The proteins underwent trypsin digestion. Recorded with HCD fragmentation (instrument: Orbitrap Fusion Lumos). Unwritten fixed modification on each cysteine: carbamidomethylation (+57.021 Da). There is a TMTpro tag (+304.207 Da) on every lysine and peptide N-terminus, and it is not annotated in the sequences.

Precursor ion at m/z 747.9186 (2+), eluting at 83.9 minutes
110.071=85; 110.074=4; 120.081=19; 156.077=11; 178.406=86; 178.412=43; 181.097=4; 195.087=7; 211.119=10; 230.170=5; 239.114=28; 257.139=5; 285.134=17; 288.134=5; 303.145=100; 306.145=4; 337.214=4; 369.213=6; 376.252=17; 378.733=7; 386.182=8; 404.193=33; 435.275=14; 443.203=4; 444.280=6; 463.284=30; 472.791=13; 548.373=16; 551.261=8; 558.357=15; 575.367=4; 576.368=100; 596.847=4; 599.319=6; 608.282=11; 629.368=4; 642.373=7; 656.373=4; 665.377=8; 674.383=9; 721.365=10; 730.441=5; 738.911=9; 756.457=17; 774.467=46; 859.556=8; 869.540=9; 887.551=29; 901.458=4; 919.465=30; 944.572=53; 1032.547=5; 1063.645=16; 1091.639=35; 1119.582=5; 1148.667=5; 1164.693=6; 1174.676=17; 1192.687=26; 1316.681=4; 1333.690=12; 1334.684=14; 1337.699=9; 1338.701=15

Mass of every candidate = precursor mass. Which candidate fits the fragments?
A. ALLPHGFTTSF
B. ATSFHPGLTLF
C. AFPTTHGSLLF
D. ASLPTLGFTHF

ASLPTLGFTHF, option D.

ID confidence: 0.99
Interpreted peaks:
  110.071 imm. H
  120.081 imm. F
  211.119 internal TH-CO
  239.114 internal TH
  285.134 y2-H2O
  288.134 internal GFT-H2O
  303.145 y2
  306.145 internal GFT
  369.213 internal PTLG
  376.252 b1
  386.182 y3-H2O
  404.193 y3
  443.203 internal GFTH
  463.284 b2
  548.373 a3
  551.261 y4
  558.357 b3-H2O
  576.368 b3
  608.282 y5
  656.373 b10-H2O^2
  665.377 b10^2
  721.365 y6
  738.911 parent-H2O^2
  756.457 b5-H2O
  774.467 b5
  859.556 a6
  869.540 b6-H2O
  887.551 b6
  901.458 y8-H2O
  919.465 y8
  944.572 b7
  1032.547 y9
  1063.645 a8
  1091.639 b8
  1119.582 y10
  1164.693 a9
  1174.676 b9-H2O
  1192.687 b9